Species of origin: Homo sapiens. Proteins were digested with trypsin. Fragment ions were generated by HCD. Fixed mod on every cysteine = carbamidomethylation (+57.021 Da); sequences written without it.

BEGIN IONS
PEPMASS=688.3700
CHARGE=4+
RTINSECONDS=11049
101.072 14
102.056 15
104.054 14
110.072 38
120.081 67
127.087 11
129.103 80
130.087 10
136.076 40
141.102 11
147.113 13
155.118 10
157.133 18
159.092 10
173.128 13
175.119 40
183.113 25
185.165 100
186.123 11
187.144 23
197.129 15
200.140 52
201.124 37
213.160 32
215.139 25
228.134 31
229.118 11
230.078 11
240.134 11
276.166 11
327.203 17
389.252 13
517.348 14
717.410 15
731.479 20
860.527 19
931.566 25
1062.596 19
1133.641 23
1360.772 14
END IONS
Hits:
1) VINLNDNTFTEKGAVAMAETLKTLR as its M+1 isotope | 90%
Mods: none; Molecular formula: C119H201N33O39S; Calculated mass: 2748.4480 Da; Share of listed intensity explained: 61%; Bonds covered: 11 of 24; Source protein: Ran GTPase-activating protein 1 (RANGAP1, P46060); Protein positions: 240-264; Species: Homo sapiens
Explained peaks: y1 at 175.12, y3 at 389.25, y4 at 517.35, y6 at 731.48, y7 at 860.53, y8 at 931.57, y9 at 1062.60, y10 at 1133.64, y13 at 1360.77, b2 at 213.16, b3 at 327.20, y3-H2O++ at 186.12, a2 at 185.17, int TL-CO at 187.14, int TL-H2O at 197.13, int IN-CO at 200.14, int TL at 215.14, int IN at 228.13, int ND at 230.08, E immonium at 102.06, M immonium at 104.05, F immonium at 120.08